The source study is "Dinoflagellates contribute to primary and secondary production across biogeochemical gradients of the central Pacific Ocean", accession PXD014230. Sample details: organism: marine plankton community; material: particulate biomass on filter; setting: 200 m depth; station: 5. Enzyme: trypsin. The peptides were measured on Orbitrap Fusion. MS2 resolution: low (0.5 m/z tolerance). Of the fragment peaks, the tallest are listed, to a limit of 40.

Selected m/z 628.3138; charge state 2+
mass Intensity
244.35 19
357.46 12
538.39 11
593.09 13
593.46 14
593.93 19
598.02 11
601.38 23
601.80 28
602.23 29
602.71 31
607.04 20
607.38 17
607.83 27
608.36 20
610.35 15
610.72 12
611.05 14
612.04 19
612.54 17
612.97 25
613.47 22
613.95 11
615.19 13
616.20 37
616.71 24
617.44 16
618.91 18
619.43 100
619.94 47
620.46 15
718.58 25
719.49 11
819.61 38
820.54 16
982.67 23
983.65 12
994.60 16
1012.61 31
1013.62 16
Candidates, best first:
  GSEYTVDFLPK	confident, 99%
Modifications: none; Calculated mass: 1254.6132 Da; Precursor mass error: -0.1 ppm; Explained intensity: 26%; Bonds covered: 5 of 10; Observed mass: 1254.613 Da
Annotated peaks:
y2: 244.35
y3: 357.46
b5: 538.39
y6: 718.58
y6 iso1: 719.49
y7: 819.61
y7 iso1: 820.54
y8: 982.67
y8 iso1: 983.65
b9-H2O: 994.60
b9: 1012.61
b9 iso1: 1013.62